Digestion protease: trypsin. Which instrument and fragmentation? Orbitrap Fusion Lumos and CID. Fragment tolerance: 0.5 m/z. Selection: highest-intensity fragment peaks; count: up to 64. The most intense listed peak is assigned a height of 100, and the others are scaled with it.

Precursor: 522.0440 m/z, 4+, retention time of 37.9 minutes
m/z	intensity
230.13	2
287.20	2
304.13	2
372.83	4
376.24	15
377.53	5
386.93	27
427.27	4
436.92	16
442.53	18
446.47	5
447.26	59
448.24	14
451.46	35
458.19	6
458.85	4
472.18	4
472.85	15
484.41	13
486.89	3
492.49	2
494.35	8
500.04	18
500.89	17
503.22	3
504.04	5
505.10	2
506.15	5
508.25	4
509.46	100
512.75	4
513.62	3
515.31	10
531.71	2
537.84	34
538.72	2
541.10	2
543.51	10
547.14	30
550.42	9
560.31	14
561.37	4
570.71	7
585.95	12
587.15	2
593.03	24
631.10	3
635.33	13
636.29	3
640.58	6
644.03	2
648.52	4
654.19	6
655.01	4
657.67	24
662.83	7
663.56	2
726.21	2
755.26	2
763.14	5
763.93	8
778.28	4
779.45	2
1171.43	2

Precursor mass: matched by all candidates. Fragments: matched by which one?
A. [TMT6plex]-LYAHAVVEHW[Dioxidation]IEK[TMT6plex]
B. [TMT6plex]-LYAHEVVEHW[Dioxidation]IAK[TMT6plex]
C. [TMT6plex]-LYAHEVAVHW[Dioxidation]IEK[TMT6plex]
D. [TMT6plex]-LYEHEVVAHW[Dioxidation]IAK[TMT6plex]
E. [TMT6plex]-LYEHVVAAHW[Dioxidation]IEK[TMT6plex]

Option D, [TMT6plex]-LYEHEVVAHW[Dioxidation]IAK[TMT6plex]. Matched b and y ions per candidate: 10 for A, 16 for B, 9 for C, 23 for D and 11 for E.

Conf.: probable
What each peak is: 376.24 (y1) | 447.26 (y2) | 560.31 (y3) | 778.28 (y4) | 458.19 (y5^2) | 543.51 (y7^2) | 593.03 (y8^2) | 657.67 (y9^2) | 726.21 (y10^2) | 484.41 (y10^3) | 506.15 (b2) | 635.33 (b3) | 386.93 (b4^2) | 451.46 (b5^2) | 550.42 (b7^2) | 585.95 (b8^2) | 436.92 (b9^3) | 509.46 (b10^3) | 547.14 (b11^3) | 448.24 (y2 iso1) | 561.37 (y3 iso1) | 636.29 (b3 iso1) | 779.45 (y4 iso1)